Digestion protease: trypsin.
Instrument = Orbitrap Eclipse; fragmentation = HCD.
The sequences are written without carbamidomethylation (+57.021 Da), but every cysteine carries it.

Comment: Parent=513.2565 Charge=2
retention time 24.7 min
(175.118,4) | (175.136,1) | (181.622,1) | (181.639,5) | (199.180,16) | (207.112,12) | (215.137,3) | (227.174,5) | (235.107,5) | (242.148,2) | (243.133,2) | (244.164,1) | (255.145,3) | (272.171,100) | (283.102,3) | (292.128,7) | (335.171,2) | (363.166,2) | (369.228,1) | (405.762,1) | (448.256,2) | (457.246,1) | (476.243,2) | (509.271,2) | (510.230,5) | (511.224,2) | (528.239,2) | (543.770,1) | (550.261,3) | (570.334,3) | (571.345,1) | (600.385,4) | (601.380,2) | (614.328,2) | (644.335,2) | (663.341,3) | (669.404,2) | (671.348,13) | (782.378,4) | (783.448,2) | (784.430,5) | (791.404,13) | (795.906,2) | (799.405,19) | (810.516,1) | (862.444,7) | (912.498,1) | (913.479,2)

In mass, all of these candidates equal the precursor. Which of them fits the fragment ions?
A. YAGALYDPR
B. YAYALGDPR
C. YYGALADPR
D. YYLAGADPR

Option A. The b and y ion matches total 10 for A, 5 for B, 3 for C and 3 for D.

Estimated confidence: 99%
Ions assigned: y2 at 272.171, y7 at 791.404, a2 at 207.112, y8 at 862.444, b3 at 292.128, b2 at 235.107, y1 at 175.118, y4 at 550.261, y2-17 at 255.145, y5 at 663.341, int. GAL at 242.148, a5 at 448.256, a4 at 335.171, b4 at 363.166, b5 at 476.243